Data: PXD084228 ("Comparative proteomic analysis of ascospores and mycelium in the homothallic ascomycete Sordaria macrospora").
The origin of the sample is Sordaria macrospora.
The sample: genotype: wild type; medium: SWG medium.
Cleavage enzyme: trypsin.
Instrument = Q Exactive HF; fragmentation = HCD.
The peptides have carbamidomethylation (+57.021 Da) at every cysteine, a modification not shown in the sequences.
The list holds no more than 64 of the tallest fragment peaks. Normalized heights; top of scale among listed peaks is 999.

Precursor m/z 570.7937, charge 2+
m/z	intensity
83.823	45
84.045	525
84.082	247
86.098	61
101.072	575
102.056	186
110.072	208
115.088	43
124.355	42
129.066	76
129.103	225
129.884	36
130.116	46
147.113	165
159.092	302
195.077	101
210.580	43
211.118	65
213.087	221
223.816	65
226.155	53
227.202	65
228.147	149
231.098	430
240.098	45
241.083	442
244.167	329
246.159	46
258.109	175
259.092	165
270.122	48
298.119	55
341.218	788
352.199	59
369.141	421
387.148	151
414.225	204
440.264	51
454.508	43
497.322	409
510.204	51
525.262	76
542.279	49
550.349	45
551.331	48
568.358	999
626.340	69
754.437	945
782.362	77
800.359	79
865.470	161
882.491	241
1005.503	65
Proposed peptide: EEQWARPPK (firm)
Mods: none; Formula: C51H77N15O15; Calculated mass: 1139.5724 Da; Matched intensity: 83%; Protein match: CRAL-TRIO domain-containing protein (SMACR_03703, A0A8S9A4I2); Species: Sordaria macrospora; Residues whose order the peaks leave open: none
Peak annotations: 147.11 -> y(1) | 244.17 -> y(2) | 341.22 -> y(3) | 497.32 -> y(4) | 568.36 -> y(5) | 754.44 -> y(6) | 882.49 -> y(7) | 259.09 -> b(2) | 387.15 -> b(3) | 800.36 -> b(6) | 129.10 -> y(1)-H2O | 226.16 -> y(2)-H2O | 551.33 -> y(5)-NH3 | 865.47 -> y(7)-NH3 | 241.08 -> b(2)-H2O | 369.14 -> b(3)-H2O | 782.36 -> b(6)-H2O | 102.06 -> a(1) | 231.10 -> a(2) | 228.15 -> internal AR | 240.10 -> internal EQ-H2O | 258.11 -> internal EQ | 414.23 -> internal WAR | 542.28 -> internal QWAR | 84.05 -> imm. E-H2O | 84.08 -> imm. K-NH3 | 101.07 -> imm. Q | 159.09 -> imm. W